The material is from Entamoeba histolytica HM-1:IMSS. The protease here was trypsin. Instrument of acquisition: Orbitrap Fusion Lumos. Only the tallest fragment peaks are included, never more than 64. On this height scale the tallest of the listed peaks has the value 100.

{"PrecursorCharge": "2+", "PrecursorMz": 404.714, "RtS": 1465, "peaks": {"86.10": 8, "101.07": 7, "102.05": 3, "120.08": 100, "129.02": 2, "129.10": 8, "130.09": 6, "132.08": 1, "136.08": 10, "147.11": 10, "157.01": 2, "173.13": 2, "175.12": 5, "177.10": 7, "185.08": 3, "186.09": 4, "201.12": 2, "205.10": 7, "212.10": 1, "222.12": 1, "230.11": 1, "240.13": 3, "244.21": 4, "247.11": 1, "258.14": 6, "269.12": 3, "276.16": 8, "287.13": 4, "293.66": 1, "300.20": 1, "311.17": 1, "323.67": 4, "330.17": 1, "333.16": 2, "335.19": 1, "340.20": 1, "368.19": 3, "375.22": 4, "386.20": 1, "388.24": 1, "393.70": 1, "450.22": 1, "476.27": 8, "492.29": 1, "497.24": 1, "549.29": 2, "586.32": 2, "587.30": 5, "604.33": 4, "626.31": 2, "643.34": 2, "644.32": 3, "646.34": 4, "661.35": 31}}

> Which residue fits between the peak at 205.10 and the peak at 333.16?
The difference is 128.06, which corresponds to glutamine (Q), residue mass 128.06.

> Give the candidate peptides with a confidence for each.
{"FGQTVEK": 0.99}

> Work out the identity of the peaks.
120.08 -> imm F; 661.35 -> y6; 147.11 -> y1; 476.27 -> y4; 276.16 -> y2; 129.10 -> y1-H2O; 177.10 -> a2; 205.10 -> b2; 101.07 -> imm Q; 258.14 -> y2-H2O; 130.09 -> y1-NH3; 587.30 -> y5-NH3; 604.33 -> y5; 375.22 -> y3; 186.09 -> internal GQ; 287.13 -> internal GQT; 644.32 -> y6-NH3; 269.12 -> internal GQT-H2O; 102.05 -> imm E; 586.32 -> y5-H2O; 173.13 -> internal TV-CO; 643.34 -> y6-H2O; 201.12 -> internal TV; 333.16 -> b3; 386.20 -> internal GQTV; 293.66 -> y5-H2O(2+); 330.17 -> internal TVE; 230.11 -> internal QT; 212.10 -> internal QT-H2O

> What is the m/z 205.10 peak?
m/z 205.10 corresponds to b2, i.e. the first 2 residues (FG), charge 1+.

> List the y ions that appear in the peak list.
y1, y2, y3, y4, y5 and y6.